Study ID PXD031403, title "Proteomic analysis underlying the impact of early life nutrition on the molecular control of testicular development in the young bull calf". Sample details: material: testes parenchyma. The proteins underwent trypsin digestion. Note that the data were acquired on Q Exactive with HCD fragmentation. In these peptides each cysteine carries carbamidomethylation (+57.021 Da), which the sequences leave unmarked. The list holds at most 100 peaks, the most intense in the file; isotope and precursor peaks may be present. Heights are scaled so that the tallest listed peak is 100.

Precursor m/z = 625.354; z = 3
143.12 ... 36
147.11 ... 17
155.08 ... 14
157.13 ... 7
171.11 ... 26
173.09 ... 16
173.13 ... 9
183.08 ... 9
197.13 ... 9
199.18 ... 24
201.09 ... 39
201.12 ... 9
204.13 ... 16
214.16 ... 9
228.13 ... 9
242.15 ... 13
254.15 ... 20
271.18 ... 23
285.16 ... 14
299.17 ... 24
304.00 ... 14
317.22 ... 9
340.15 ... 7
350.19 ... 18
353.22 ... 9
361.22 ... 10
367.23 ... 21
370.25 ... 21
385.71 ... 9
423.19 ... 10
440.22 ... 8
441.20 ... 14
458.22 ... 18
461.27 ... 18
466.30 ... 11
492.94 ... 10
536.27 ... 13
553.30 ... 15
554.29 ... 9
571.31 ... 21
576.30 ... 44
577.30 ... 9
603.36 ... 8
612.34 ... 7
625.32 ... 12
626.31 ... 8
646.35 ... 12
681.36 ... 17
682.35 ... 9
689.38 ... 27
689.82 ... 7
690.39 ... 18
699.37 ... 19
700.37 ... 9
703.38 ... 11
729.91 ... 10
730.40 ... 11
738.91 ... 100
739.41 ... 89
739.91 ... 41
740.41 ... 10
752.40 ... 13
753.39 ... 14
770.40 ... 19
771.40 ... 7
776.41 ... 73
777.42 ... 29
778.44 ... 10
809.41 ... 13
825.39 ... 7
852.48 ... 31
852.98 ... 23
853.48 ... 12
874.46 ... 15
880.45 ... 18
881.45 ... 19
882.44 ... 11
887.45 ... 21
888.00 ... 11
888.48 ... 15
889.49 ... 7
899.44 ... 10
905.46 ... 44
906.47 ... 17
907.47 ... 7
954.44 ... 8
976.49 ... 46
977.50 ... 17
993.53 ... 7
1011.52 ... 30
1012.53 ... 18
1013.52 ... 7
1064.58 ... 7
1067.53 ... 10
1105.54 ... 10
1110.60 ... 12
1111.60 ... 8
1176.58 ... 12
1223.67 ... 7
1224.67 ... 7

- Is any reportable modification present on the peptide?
  None.

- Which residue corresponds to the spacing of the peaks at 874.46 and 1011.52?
  gap=137.06; residue=histidine (H); residue mass=137.06

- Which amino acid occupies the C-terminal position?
  It is lysine (K).

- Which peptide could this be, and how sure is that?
  #1 VAGGLPGVLVHTDAAQALGK, 0.99

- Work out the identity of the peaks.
  147.11 [y(1)], 204.13 [y(2)], 317.22 [y(3)], 874.46 [y(9)], 1011.52 [y(10)], 1110.60 [y(11)], 1223.67 [y(12)], 612.34 [y(12)^2], 738.91 [y(15)^2], 852.48 [y(18)^2], 888.00 [y(19)^2], 171.11 [b(2)], 228.13 [b(3)], 285.16 [b(4)], 370.25 [y(4)-H2O], 729.91 [y(15)-H2O^2], 730.40 [y(15)-NH3^2], 143.12 [a(2)], 254.15 [int PGV], 299.17 [int AGGL], 367.23 [int LPGV], 466.30 [int PGVLV], 739.41 [y(15)^2 isotope], 739.91 [y(15)^2 2nd isotope], 740.41 [y(15)^2 3rd isotope], 852.98 [y(18)^2 isotope], 853.48 [y(18)^2 2nd isotope], 1012.53 [y(10) isotope], 1013.52 [y(10) 2nd isotope], 1224.67 [y(12) isotope]
Likely also present: QLDTLQAEAESLDNTVK [z=3] - 242.15 [b(2)], 458.22 [b(4)], 461.27 [y(4)], 571.31 [b(5)], 576.30 [y(5)], 689.38 [y(6)], 699.37 [b(6)], 770.40 [b(7)], 776.41 [y(7)], 899.44 [b(8)], 905.46 [y(8)], 976.49 [y(9)], 1105.54 [y(10)], 1176.58 [y(11)]